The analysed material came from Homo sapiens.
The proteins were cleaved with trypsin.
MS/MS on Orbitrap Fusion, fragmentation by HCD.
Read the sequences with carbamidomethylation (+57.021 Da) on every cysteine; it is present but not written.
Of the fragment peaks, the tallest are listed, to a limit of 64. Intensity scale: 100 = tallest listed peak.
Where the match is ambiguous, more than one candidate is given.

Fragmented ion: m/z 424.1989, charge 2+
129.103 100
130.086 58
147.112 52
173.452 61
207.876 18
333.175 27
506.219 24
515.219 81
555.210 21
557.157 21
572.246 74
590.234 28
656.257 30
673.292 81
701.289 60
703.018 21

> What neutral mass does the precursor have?
The value is 846.383 Da, the product of (m/z − 1.00728) and 2.

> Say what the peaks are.
129.10 -> y1-H2O+ | 673.29 -> a6+ | 515.22 -> b4+ | 572.25 -> b5+ | 701.29 -> b6+ | 130.09 -> y1-NH3+ | 147.11 -> y1+ | 333.18 -> y3+ | 555.21 -> b5-NH3+

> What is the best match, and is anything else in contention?
NREDGEK, probability 0.85

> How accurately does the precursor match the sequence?
theoretical_mz=424.1989; error=+0.1 ppm.